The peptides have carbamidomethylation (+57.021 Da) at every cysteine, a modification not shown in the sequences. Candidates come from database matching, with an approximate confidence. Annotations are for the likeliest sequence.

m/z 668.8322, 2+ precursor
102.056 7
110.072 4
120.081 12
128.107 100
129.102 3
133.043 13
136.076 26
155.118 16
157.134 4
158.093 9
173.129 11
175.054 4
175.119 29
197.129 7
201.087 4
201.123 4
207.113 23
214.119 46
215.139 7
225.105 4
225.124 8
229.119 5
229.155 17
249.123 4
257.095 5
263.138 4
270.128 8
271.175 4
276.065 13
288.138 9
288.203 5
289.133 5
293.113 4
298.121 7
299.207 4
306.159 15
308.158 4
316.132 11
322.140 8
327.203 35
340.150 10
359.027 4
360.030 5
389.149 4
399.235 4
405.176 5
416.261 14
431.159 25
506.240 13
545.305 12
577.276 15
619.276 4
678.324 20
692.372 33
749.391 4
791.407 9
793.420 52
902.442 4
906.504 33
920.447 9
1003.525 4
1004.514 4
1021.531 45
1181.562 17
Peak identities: 102.056 E immonium | 120.081 F immonium | 128.107 a(1)+ | 133.043 C(cam) immonium | 158.093 y(1)-NH3+ | 175.119 y(1)+ | 197.129 internal LT-H2O | 201.123 internal DL-CO | 215.139 internal LT | 229.119 internal DL | 249.123 internal TF | 271.175 y(2)-NH3+ | 276.065 internal CD | 288.138 a(2)+ | 288.203 y(2)+ | 298.121 b(2)-H2O+ | 316.132 b(2)+ | 389.149 internal CDL | 399.235 y(3)-NH3+ | 405.176 internal FEQ | 416.261 y(3)+ | 431.159 b(3)+ | 545.305 y(4)+ | 692.372 y(5)+ | 793.420 y(6)+ | 906.504 y(7)+ | 1003.525 y(8)-H2O+ | 1021.531 y(8)+ | 1181.562 y(9)+
Assignment: [Acetyl]-LCDLTFEQIR
Certainty: firm, 99%
Modifications: acetylation on the N-terminus | Monoisotopic mass: 1335.6493 Da | Intensity explained: 58% | Order taken from the database: none

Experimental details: Biological source: Homo sapiens. Sample conditions: material: ejaculated spermatozoa. Protease: trypsin. Peptides were fragmented with HCD.